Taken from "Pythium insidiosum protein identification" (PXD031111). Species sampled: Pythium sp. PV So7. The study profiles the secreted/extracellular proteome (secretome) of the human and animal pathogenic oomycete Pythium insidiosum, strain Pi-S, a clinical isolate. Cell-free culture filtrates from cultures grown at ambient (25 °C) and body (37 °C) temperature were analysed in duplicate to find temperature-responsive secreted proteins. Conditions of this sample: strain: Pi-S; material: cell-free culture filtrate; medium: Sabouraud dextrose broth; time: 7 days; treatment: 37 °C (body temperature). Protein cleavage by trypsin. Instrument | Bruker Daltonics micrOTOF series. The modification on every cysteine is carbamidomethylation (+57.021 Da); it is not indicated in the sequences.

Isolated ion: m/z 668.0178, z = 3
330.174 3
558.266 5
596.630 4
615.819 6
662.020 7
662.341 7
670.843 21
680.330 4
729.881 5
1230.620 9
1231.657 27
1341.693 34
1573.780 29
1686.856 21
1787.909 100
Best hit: TITLDVEPSDSIDNVKQK
Estimated probability: 90%
Molecular formula: C85H144N22O33
Monoisotopic mass: 2001.0266 Da
Error: +2.5 ppm
Matched intensity: 66%
Backbone bonds with an ion: 6 of 17
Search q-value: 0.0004
Stretches of unproven order: T1-I2, P8-K18
Peak labels:
330.174 3 n/a
558.266 5 n/a
596.630 4 n/a
615.819 6 y11^2
662.020 7 prec-H2O^3
662.341 7 prec-NH3^3
670.843 21 n/a
680.330 4 y12^2
729.881 5 y13^2
1230.620 9 y11
1231.657 27 n/a
1341.693 34 n/a
1573.780 29 y14
1686.856 21 y15
1787.909 100 y16